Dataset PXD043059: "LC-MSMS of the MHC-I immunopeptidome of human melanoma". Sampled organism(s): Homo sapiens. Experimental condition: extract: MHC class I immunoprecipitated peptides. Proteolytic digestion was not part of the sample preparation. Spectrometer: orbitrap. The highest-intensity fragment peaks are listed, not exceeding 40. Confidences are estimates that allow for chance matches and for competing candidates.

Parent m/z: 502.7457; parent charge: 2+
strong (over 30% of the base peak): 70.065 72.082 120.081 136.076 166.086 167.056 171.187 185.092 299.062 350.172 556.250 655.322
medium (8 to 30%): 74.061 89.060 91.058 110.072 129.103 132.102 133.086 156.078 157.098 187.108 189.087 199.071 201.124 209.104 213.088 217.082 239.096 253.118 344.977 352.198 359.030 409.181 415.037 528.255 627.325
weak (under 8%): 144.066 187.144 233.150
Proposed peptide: HAAEFVPSF
Match confidence: high
Modified residues: none
Chemical formula: C48H65N11O13
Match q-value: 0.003
Order not shown by the fragments: H1-A2, A3-E4
Peak annotations: 70.065 -> immonium P, 72.082 -> immonium V, 110.072 -> immonium H, 120.081 -> immonium F, 157.098 -> int PS-CO, 166.086 -> y_1, 185.092 -> int PS, 209.104 -> b_2, 253.118 -> y_2, 350.172 -> y_3, 409.181 -> b_4, 528.255 -> a_5, 556.250 -> b_5, 627.325 -> a_6, 655.322 -> b_6